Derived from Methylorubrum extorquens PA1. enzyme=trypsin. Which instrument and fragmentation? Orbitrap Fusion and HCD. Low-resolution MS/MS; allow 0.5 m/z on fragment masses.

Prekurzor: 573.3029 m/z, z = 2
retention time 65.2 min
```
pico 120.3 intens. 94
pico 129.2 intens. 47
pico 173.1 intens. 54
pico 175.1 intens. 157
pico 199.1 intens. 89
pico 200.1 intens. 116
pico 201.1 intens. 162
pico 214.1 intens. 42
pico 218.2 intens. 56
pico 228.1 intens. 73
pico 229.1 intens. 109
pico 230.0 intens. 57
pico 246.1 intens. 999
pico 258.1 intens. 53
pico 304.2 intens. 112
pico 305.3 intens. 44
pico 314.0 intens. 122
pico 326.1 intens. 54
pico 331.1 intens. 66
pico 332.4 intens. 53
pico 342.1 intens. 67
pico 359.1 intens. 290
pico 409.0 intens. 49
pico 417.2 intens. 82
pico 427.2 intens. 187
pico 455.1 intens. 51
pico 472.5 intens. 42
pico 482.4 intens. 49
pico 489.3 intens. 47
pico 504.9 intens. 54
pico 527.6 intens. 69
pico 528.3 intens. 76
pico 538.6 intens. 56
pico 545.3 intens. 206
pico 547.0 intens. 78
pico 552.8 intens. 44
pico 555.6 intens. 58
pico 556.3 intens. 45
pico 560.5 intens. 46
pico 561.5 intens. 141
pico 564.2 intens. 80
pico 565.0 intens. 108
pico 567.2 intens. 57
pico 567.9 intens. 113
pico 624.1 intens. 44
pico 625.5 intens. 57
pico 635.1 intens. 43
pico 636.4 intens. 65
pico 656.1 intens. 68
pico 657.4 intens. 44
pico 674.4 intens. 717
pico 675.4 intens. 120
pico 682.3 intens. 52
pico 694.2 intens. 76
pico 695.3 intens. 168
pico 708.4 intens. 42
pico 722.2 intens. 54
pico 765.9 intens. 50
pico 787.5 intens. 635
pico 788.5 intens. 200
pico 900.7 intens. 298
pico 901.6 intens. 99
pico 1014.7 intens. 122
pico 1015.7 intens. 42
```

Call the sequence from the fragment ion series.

The precursor is at m/z 573.3029, its charge is 2+, and its neutral mass is 1144.591 Da.

The y series goes from the C-terminus, and its starting value is water plus a proton (19.018):
y1 175.1: +156.1 = R
y2 304.2: +129.1 = E
y3 417.2: +113.0 = L/I
y4 545.3: +128.1 = K/Q
y5 674.4: +129.1 = E
y6 787.5: +113.1 = L/I
y7 900.7: +113.2 = L/I
y8 1014.7: +114.0 = N
From the last y ion to the intact peptide (MH+): 130.9 = M

b ladder as read from the N-terminus, with a proton (1.007) as the base:
b2 246.1: +245.1 = perhaps M + N (order unknown)
b3 359.1: +113.0 = L/I

Matched to MNIIEQLER, 1144.591 Da calc. The steps do not tell L from I or K from Q, so the letters chosen there are not shown by the ladders.

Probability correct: 99%
Fragment ions: y1 at 175.1; a2 at 218.2; b2-H2O at 228.1; b2-NH3 at 229.1; b2 at 246.1; y2 at 304.2; b3-NH3 at 342.1; b3 at 359.1; y3 at 417.2; y4-NH3 at 528.3; y4 at 545.3; y5-NH3 at 657.4; y5 at 674.4; y5 13C at 675.4; y6 at 787.5; y6 13C at 788.5; y7 at 900.7; y7 13C at 901.6; y8 at 1014.7; y8 13C at 1015.7